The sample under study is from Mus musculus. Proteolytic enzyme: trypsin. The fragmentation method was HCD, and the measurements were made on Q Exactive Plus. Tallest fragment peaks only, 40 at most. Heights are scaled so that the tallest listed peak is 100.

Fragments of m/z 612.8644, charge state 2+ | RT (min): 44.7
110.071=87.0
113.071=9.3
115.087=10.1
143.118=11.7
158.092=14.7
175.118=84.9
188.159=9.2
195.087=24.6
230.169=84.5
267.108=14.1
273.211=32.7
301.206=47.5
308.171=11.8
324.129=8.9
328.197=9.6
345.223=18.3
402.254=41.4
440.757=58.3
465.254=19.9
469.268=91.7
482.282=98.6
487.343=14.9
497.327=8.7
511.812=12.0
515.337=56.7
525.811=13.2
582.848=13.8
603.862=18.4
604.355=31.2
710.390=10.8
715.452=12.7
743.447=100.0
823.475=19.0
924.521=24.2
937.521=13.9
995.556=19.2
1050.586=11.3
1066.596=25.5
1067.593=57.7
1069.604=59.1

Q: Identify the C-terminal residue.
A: R (arginine).

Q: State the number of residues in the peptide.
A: Residues: 9.

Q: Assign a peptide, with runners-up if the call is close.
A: [TMT6plex]-ATLVEHGIR
Certainty: firm

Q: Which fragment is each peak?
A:
m/z 175.118: y1
m/z 345.223: y3
m/z 482.282: y4
m/z 710.390: y6
m/z 823.475: y7
m/z 924.521: y8
m/z 301.206: b1
m/z 402.254: b2
m/z 515.337: b3
m/z 743.447: b5
m/z 440.757: b6++
m/z 937.521: b7
m/z 469.268: b7++
m/z 525.811: b8++
m/z 158.092: y1-NH3
m/z 328.197: y3-NH3
m/z 465.254: y4-NH3
m/z 497.327: b3-H2O
m/z 273.211: a1
m/z 487.343: a3
m/z 715.452: a5
m/z 603.862: prec-H2O++
m/z 604.355: prec-NH3++
m/z 195.087: int(HG)
m/z 267.108: int(EH)
m/z 308.171: int(HGI)
m/z 324.129: int(EHG)
m/z 110.071: Imm-H
m/z 230.169: whole tag

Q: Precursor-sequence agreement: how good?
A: Theory gives m/z 612.8667; the error is then -3.8 ppm.